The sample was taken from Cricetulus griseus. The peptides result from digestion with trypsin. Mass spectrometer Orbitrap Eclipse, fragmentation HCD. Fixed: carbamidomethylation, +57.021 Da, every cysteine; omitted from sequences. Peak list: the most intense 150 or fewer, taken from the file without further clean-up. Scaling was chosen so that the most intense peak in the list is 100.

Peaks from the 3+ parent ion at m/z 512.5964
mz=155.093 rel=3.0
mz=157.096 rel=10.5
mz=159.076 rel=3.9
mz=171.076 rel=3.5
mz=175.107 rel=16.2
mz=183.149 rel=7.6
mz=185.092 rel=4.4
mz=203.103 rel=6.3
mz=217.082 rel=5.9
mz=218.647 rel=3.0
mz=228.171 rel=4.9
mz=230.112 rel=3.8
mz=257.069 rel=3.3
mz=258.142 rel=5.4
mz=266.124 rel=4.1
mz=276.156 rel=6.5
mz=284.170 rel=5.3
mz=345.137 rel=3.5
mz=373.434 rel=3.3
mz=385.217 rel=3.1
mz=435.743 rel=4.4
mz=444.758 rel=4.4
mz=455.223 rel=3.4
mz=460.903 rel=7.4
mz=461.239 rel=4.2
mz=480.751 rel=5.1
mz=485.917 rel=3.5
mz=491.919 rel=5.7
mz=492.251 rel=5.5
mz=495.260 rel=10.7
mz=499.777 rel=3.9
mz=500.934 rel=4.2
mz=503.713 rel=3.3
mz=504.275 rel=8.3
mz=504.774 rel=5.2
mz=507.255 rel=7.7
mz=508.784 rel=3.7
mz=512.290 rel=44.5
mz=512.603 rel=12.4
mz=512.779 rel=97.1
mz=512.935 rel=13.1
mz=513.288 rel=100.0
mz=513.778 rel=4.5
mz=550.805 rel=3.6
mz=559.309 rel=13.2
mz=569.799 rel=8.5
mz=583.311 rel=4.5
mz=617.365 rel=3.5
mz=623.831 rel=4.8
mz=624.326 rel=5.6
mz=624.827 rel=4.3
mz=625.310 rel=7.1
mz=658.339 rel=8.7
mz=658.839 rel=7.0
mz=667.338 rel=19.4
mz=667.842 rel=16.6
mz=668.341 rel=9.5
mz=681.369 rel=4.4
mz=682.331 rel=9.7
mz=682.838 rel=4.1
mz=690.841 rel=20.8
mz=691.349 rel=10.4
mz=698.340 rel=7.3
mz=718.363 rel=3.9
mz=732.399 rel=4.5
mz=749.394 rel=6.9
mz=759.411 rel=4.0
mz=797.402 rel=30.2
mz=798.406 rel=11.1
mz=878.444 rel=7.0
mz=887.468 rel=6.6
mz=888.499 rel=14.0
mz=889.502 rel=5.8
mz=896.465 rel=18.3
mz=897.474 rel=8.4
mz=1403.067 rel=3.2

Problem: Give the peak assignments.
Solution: 284.170 [y2+], 385.217 [y3+], 888.499 [y8+], 444.758 [y8++], 508.784 [y9++], 559.309 [y10++], 623.831 [y11++], 667.338 [y12++], 203.103 [b2+], 435.743 [y8-H2O++], 499.777 [y9-H2O++], 550.805 [y10-NH3++], 658.339 [y12-H2O++], 185.092 [b2-H2O+], 175.107 [a2+], 658.839 [y12-H2O++ isotope], 667.842 [y12++ isotope], 668.341 [y12++ 2nd isotope], 889.502 [y8+ isotope]

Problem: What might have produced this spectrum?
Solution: TTSETQGPVHLTHK, very high

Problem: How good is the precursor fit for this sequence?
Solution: The calculated m/z equals 512.5986; accordingly, the error equals -4.3 ppm.